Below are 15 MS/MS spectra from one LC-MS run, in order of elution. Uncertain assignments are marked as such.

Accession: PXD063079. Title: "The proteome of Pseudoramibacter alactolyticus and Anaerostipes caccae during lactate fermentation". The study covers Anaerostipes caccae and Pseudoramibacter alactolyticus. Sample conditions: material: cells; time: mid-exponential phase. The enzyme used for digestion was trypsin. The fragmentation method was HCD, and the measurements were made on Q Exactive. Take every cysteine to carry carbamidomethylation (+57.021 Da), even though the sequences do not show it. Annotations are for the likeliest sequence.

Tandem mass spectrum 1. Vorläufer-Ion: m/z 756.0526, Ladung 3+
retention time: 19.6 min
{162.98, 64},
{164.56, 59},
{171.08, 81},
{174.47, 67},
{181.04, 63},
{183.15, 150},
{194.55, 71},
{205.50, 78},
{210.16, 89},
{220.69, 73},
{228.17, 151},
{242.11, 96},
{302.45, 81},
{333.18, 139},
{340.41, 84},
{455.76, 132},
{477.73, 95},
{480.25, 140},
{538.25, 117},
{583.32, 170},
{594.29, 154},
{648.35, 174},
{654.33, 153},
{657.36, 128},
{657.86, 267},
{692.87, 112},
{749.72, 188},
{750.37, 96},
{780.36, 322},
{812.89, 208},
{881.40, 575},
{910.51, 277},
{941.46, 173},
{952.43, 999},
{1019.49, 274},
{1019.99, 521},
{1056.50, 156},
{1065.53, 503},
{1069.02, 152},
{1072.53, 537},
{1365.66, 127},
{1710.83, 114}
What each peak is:
333.18,y3
480.25,y4
594.29,y5
780.36,y7
881.40,y8
952.43,y9
1065.53,y10
1365.66,y13
812.89,y16++
1019.49,y20++
1069.02,y21++
228.17,b2
1072.53,b11
657.36,b13++
692.87,b14++
210.16,b2-H2O
648.35,b13-H2O++
749.72,parent-H2O+++
657.86,b13++ isotope
1019.99,y20++ isotope
Peptide call: KVGVQEGTTGDKLATGENFGEK as its M+1 isotope
Reliability: 0.99
Elemental formula: C96H157N27O36
Cleavages seen: 12 of 21

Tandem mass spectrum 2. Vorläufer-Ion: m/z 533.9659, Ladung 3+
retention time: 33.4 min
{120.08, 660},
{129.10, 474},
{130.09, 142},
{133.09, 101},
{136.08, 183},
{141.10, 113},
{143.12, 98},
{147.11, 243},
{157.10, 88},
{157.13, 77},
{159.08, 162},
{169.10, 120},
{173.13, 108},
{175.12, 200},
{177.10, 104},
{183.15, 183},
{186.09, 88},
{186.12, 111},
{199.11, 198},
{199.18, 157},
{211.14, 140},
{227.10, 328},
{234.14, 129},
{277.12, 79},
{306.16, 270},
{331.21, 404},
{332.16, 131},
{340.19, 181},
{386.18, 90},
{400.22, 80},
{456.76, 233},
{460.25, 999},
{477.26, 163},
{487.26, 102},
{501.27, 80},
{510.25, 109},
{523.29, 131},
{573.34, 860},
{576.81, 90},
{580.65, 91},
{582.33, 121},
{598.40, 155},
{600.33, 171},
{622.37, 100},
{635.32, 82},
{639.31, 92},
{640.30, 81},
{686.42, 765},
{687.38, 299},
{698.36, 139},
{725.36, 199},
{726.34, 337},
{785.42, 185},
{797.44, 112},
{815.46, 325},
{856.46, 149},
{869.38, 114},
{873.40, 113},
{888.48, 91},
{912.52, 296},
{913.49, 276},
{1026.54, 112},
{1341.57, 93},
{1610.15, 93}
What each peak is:
175.12,y1
331.21,y3
460.25,y4
573.34,y5
686.42,y6
815.46,y7
912.52,y8
456.76,y8++
157.10,b2
400.22,b4
487.26,b5
600.33,b6
687.38,b7
1026.54,b10
797.44,y7-H2O
582.33,b6-H2O
129.10,a2
186.12,internal GK
199.11,internal PE-CO
227.10,internal PE
340.19,internal PEL
Peptide call: VGKDSISPELIEGVR as its M+1 isotope
Reliability: 0.99
Elemental formula: C69H119N19O24
Cleavages seen: 11 of 14

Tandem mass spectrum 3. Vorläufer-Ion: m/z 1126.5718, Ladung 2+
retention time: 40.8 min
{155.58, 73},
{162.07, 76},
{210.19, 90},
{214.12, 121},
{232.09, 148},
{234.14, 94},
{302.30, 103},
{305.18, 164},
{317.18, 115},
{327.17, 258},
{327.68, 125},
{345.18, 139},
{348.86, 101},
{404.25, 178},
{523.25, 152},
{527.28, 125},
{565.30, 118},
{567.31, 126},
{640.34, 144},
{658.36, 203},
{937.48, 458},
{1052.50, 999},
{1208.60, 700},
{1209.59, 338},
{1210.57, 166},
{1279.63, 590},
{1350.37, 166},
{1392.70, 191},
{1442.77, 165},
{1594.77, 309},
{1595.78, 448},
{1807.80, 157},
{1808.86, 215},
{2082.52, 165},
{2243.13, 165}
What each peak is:
234.14,y2
305.18,y3
404.25,y4
567.31,y5
937.48,y11
1052.50,y12
1208.60,y14
1279.63,y15
1392.70,y16
1594.77,y18
232.09,b3
345.18,b4
327.17,b4-H2O
1595.78,b19-H2O
317.18,a4
214.12,internal VN
Peptide call: SGSIVNVDSIAGVN[Deamidated]GGGGAAYVASK as its M+1 isotope
Reliability: 0.90
Elemental formula: C95H155N27O36
Cleavages seen: 12 of 24

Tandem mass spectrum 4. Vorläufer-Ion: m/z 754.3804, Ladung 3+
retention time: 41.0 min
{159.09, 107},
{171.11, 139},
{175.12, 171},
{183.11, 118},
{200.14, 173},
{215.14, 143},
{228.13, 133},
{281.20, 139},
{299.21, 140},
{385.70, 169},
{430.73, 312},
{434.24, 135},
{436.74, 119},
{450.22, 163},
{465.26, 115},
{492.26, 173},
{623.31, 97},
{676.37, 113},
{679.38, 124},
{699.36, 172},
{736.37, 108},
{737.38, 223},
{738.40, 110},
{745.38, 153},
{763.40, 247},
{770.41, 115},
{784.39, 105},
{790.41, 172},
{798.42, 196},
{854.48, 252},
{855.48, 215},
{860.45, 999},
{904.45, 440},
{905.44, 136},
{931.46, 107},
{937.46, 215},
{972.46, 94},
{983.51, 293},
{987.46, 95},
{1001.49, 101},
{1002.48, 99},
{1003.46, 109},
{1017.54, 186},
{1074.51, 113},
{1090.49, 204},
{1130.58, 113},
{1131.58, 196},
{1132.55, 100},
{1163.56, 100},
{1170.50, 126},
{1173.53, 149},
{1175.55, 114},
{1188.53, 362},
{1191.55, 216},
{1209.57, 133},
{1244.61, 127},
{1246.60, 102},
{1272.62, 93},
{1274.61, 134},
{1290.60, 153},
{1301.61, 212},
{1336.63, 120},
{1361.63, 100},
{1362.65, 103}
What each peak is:
763.40,y6
860.45,y7
430.73,y7++
1188.53,b11
1301.61,b12
1170.50,b11-H2O
215.14,a2
Peptide call: EIASYHGDVSELVPPYVEQK as its M+1 isotope
Reliability: 0.60
Could also be: anything else [0.40]

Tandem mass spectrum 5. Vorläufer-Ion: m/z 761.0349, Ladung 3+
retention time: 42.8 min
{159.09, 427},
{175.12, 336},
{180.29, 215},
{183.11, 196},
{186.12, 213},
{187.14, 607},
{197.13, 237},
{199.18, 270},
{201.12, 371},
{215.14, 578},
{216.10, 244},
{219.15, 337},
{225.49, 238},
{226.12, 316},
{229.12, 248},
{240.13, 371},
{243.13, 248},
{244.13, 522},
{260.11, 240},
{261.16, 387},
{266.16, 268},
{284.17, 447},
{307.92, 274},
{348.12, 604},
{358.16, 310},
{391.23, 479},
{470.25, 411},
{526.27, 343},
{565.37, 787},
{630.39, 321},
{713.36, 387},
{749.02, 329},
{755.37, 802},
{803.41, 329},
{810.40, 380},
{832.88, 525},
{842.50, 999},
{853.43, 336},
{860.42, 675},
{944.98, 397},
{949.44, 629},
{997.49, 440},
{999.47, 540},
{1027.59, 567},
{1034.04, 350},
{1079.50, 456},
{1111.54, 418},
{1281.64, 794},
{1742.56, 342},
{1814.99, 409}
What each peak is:
284.17,y2
470.25,y3
713.36,y5
860.42,y6
997.49,y7
1111.54,y8
1281.64,y10
832.88,y13++
999.47,b8
240.13,b2-H2O
159.09,imm(W)
Peptide call: KEMQVGYYGLNHFGWWHK as its M+1 isotope
Reliability: 0.90
Elemental formula: C109H146N28O25S
Cleavages seen: 8 of 17

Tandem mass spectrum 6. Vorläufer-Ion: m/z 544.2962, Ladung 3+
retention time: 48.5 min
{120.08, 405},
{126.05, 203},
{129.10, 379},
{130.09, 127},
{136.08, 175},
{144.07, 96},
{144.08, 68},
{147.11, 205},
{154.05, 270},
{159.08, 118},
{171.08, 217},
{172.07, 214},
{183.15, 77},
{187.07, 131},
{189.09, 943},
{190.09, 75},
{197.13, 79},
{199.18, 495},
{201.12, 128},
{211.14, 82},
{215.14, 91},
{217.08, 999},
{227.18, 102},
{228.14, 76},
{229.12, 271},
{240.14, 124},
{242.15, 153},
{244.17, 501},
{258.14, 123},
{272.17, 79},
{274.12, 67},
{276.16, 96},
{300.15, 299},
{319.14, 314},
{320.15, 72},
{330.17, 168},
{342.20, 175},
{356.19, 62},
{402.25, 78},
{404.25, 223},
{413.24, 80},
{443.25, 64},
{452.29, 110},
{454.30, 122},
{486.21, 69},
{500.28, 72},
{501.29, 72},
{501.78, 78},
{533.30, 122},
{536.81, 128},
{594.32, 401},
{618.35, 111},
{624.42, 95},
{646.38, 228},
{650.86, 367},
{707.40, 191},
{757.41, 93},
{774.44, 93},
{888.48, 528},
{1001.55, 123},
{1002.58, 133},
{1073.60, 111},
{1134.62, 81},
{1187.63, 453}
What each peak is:
147.11,y1
276.16,y2
404.25,y3
533.30,y4
646.38,y5
774.44,y6
888.48,y7
501.29,y8++
536.81,y9++
1187.63,y10
594.32,y10++
650.86,y11++
707.40,y12++
217.08,b2
330.17,b3
443.25,b4
129.10,y1-H2O
130.09,y1-NH3
258.14,y2-H2O
757.41,y6-NH3
189.09,a2
159.08,internal DA-CO
187.07,internal DA
199.18,internal LI-CO
201.12,internal ID-CO
227.18,internal LI
228.14,internal LN
229.12,internal ID
242.15,internal QL
300.15,internal IDA
342.20,internal LID
356.19,internal LNQ
413.24,internal LIDA
190.09,a2 isotope
Peptide call: SELIDALNQLEKEK as its M+1 isotope
Reliability: 0.99
Elemental formula: C70H120N18O26
Cleavages seen: 12 of 13

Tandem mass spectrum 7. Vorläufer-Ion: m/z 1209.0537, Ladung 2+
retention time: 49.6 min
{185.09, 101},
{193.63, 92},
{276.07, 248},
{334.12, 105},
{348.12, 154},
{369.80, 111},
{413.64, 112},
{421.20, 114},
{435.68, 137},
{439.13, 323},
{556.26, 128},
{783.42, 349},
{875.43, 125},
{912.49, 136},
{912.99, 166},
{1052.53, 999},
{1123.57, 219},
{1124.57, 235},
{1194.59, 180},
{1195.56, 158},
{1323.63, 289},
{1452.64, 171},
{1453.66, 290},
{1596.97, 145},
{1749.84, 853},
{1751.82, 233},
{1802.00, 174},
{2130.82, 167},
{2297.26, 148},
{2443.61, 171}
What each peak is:
783.42,y6
1052.53,y9
1123.57,y10
1194.59,y11
1323.63,y12
1749.84,y16
875.43,y16++
276.07,b2
439.13,b3
185.09,internal PS
556.26,internal PSLEE
1124.57,y10 isotope
Peptide call: DCYVEPSLEEAAPGDSFQFVR as its M+1 isotope
Reliability: 0.90
Elemental formula: C106H154N26O37S
Cleavages seen: 8 of 20

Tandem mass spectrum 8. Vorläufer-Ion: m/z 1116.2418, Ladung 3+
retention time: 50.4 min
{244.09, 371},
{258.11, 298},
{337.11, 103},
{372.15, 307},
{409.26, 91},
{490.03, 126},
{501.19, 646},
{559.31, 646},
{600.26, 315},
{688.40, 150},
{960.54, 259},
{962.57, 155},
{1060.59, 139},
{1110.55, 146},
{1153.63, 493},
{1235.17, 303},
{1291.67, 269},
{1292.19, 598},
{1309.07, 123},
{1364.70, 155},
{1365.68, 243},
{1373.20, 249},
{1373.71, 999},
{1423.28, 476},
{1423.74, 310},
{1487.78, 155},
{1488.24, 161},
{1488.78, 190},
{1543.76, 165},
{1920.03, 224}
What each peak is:
559.31,y5
962.57,y8
1920.03,y16
960.54,y16++
1060.59,y18++
1153.63,y20++
1235.17,y21++
1292.19,y22++
1373.71,y23++
1487.78,y25++
244.09,b2
372.15,b3
501.19,b4
600.26,b5
1364.70,y23-H2O++
258.11,internal QE
Peptide call: DQQEVYNYGQ[Deamidated]SLPIKEDIFDKFKPESVK as its M+1 isotope
Reliability: 0.55
Could also be: DQQEVYNYGQSLPIKEDIFDKFKPESVK as its M+2 isotope [0.25]; DQQEVYN[Deamidated]YGQSLPIKEDIFDKFKPESVK as its M+1 isotope [0.05]

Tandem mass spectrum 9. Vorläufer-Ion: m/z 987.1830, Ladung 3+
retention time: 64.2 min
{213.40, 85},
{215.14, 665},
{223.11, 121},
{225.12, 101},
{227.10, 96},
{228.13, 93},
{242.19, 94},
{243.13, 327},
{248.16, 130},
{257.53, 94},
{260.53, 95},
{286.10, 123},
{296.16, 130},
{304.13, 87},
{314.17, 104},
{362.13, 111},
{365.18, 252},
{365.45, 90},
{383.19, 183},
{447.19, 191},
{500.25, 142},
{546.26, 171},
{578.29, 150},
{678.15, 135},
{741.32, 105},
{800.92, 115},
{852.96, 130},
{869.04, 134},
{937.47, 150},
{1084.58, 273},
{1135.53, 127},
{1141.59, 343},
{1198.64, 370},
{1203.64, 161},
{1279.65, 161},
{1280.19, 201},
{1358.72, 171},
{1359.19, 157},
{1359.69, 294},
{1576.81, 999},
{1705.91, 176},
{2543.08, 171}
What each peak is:
248.16,y2
1203.64,y10
1576.81,y13
852.96,y14++
1141.59,y19++
1279.65,y21++
1358.72,y23++
243.13,b2
314.17,b3
1084.58,y9-H2O
225.12,b2-H2O
296.16,b3-H2O
383.19,b4-H2O
546.26,b5-H2O
215.14,a2
227.10,internal PE
242.19,internal LK
Peptide call: ELASYIDYSVLKPEFTEEQIIELTK as its M+1 isotope
Reliability: 0.90
Elemental formula: C136H212N28O45
Cleavages seen: 8 of 24

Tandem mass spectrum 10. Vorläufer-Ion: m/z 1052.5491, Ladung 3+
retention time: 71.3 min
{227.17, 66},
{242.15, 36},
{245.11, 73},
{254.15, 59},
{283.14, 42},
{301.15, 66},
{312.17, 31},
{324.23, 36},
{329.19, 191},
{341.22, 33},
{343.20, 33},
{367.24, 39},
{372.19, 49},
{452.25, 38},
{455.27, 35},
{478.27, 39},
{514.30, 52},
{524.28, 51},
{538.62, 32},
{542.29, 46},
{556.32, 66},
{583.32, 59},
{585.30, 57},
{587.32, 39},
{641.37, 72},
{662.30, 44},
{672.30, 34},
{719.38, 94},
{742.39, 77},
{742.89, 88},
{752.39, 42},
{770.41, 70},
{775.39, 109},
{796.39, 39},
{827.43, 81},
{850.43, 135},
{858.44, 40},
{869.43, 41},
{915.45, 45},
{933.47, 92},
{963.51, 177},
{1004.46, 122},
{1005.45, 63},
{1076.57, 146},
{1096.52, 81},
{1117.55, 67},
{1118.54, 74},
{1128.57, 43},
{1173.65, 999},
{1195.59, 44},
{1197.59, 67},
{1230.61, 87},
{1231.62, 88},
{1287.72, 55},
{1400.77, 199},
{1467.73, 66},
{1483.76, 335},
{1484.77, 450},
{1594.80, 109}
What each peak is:
329.19,y3
556.32,y5
719.38,y6
850.43,y7
963.51,y8
1173.65,y10
587.32,y10++
1400.77,y12
301.15,b3
372.19,b4
542.29,b6
641.37,b7
770.41,b8
933.47,b9
1096.52,b10
1197.59,b11
312.17,y3-NH3
283.14,b3-H2O
524.28,b6-H2O
752.39,b8-H2O
915.45,b9-H2O
514.30,a6
227.17,internal II
242.15,internal AGL
324.23,internal IPI
341.22,internal AGLV
455.27,internal PIIM
Peptide call: ATQAGLVEYYTSIGNSVNIPIIMYNIPGR as its M+1 isotope
Reliability: 0.95
Could also be: ATQAGLVEYYTSIGN[Deamidated]SVNIPIIMYNIPGR [0.05]
Elemental formula: C142H224N36O43S
Cleavages seen: 15 of 28

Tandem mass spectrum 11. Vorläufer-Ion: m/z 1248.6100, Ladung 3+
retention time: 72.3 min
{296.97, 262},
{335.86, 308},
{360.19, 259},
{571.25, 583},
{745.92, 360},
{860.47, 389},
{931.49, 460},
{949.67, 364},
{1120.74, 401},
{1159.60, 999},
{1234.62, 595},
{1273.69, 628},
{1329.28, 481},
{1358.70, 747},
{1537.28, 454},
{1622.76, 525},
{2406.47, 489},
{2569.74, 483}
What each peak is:
860.47,y7
931.49,y8
1159.60,y10
1537.28,y28++
571.25,b7
Peptide call: AAGDANAVNYESITYEGYGPSGVAIIVEALTDNKNR as its M+1 isotope
Reliability: 0.40
Could also be: AAGDANAVN[Deamidated]YESITYEGYGPSGVAIIVEALTDNKNR [0.10]; anything else [0.50]

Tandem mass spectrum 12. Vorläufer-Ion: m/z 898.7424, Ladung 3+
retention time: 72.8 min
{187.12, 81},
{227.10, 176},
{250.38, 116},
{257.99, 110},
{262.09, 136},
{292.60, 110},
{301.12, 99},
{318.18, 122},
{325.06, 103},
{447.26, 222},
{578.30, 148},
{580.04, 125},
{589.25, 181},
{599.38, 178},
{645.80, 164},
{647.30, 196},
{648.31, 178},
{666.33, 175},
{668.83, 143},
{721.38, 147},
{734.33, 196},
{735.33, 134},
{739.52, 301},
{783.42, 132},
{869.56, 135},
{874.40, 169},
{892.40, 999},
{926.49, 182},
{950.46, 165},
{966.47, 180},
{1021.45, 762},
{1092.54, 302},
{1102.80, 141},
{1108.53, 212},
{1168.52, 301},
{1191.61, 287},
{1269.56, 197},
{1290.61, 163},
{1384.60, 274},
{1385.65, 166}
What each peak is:
647.30,y5
734.33,y6
892.40,y8
1021.45,y9
1168.52,y10
1269.56,y11
1384.60,y12
666.33,b6
874.40,y8-H2O
648.31,b6-H2O
Peptide call: VSFGQFLESWQDTFEGTSEDEVR as its M+1 isotope
Reliability: 0.90
Elemental formula: C119H169N29O43
Cleavages seen: 8 of 22

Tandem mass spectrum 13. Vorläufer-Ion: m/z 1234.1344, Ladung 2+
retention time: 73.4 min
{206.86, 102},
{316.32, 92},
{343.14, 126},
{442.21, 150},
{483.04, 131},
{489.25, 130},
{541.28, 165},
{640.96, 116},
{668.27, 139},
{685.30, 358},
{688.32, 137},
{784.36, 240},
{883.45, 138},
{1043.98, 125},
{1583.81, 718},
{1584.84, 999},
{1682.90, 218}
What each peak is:
1583.81,y15
1682.90,y16
685.30,b7
784.36,b8
883.45,b9
668.27,b7-NH3
343.14,internal PMN
442.21,internal PMNV
541.28,internal PMNVV
Peptide call: AGDPMNVVVPTGNFGNILAAFYAK as its M+1 isotope
Reliability: 0.60
Could also be: anything else [0.40]

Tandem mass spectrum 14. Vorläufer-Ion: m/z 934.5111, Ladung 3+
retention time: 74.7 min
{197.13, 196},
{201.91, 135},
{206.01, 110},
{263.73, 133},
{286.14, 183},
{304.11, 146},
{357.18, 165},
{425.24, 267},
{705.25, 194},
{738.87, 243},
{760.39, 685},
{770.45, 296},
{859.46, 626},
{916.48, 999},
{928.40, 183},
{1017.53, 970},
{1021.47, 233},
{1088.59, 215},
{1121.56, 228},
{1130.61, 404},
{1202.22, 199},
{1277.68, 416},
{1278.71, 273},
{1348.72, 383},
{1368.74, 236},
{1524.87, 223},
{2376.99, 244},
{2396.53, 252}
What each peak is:
760.39,y7
916.48,y9
1017.53,y10
1130.61,y11
1277.68,y12
1348.72,y13
859.46,b7
197.13,internal PV
425.24,internal PVIN[Deamidated]
Peptide call: IDKEYPIPVIN[Deamidated]GIAFLTGVGQDAELK
Reliability: 0.50
Could also be: IDKEYPIPVINGIAFLTGVGQDAELK as its M+1 isotope [0.35]

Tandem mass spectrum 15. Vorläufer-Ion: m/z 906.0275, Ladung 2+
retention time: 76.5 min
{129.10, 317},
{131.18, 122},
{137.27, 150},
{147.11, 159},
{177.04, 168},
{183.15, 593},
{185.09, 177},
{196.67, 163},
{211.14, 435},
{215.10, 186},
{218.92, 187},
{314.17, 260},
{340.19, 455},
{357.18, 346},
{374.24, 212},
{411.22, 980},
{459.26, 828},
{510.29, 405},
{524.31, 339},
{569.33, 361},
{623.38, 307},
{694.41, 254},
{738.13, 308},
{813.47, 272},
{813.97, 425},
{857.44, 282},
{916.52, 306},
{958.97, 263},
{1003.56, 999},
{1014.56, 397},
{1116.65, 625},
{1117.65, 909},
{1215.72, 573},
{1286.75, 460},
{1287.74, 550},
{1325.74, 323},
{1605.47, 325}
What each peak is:
147.11,y1
916.52,y8
1003.56,y9
1116.65,y10
1215.72,y11
1286.75,y12
813.47,y15++
524.31,b5
694.41,b7
129.10,y1-H2O
340.19,internal PLE
411.22,internal APLE
510.29,internal PLEAV
623.38,internal PLEAVL
813.97,y15++ isotope
1117.65,y10 isotope
Peptide call: LAPLEAVLSTATHFVLK as its M+1 isotope
Reliability: 0.90
Elemental formula: C85H140N20O23
Cleavages seen: 7 of 16